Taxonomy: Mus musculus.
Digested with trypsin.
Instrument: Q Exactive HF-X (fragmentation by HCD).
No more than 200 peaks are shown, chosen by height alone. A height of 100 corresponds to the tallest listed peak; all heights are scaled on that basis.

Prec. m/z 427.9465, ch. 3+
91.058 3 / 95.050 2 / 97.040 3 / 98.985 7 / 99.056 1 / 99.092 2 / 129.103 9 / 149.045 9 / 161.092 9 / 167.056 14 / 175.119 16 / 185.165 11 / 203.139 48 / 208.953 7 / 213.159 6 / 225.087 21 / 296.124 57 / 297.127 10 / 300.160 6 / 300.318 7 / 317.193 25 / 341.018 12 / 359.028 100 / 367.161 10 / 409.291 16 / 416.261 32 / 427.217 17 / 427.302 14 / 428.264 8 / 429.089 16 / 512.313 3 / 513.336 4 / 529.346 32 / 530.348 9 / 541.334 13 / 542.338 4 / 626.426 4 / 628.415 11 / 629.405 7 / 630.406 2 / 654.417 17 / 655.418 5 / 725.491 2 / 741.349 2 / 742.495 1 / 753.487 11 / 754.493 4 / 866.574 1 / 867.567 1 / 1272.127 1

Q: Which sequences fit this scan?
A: {"KIGEILVLVAAR": 0.99}

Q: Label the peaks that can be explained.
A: 175.119 y1 | 317.193 y3 | 416.261 y4 | 513.336 a5 | 529.346 y5 | 530.348 y5 iso1 | 541.334 b5 | 542.338 b5 iso1 | 626.426 a6 | 628.415 y6 | 654.417 b6 | 655.418 b6 iso1 | 725.491 a7 | 753.487 b7 | 754.493 b7 iso1 | 866.574 b8